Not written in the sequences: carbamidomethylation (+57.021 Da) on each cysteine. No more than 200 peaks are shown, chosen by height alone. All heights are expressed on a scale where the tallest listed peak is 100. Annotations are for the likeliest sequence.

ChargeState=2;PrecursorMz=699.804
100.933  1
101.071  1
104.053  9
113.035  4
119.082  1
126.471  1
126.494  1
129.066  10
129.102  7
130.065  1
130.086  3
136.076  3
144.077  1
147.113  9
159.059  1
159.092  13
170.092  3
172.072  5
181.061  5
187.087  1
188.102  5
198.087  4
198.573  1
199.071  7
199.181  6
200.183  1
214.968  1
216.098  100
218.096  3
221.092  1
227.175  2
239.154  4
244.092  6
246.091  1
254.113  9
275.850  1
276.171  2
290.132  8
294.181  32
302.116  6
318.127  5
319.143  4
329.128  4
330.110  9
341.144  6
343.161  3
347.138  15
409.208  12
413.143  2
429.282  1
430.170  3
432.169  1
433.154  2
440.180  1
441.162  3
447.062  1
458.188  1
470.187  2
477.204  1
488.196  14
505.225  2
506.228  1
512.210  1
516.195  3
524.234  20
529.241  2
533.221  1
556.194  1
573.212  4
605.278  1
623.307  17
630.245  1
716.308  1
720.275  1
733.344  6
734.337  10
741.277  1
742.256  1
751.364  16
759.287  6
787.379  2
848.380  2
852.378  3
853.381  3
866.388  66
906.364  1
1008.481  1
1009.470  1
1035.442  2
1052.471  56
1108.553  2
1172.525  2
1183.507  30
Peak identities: 147.113 y1+ +K, 294.181 y2+ +F, 409.208 y3+ +D, 524.234 y4+ +D, 623.307 y5+ +V, 751.364 y6+ +Q, 866.388 y7+ +D, 1052.471 y8+ +W, 1183.507 y9+ +M, 216.098 b2+ +TN, 347.138 b3+ +M, 533.221 b4+ +W, 129.102 y1-H2O+, 130.086 y1-NH3+, 276.171 y2-H2O+, 506.228 y4-H2O+, 734.337 y6-NH3+, 848.380 y7-H2O+, 1035.442 y8-NH3+, 198.087 b2-H2O+, 199.071 b2-NH3+, 329.128 b3-H2O+, 330.110 b3-NH3+, 516.195 b4-NH3+, 188.102 a2+, 319.143 a3+, 505.225 a4+, 218.096 internal NM-CO, 244.092 internal DQ, 246.091 internal NM, 290.132 internal MW-CO, 302.116 internal WD, 318.127 internal MW, 343.161 internal DQV, 430.170 internal WDQ, 432.169 internal NMW, 433.154 internal MWD, 458.188 internal DQVD, 529.241 internal WDQV, 101.071 Q immonium, 104.053 M immonium, 159.092 W immonium
Best hit: TNMWDQVDDFK (0.99)
Modifications: none; Calculated monoisotopic mass: 1397.5922 Da; Explained intensity: 79%; Cleavages seen: 9 of 10; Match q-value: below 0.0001; Measured neutral mass: 1397.593 Da

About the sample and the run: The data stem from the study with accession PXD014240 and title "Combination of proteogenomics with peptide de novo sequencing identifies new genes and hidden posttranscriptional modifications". Material from Sordaria macrospora was analysed. Sample conditions: strain: R19027 (wild type); genotype: wild type; genome: PRJNA391581; material: mycelium; time: 7 days; medium: BMM liquid medium; method: trypsin digestion, pH 8. enzyme=trypsin.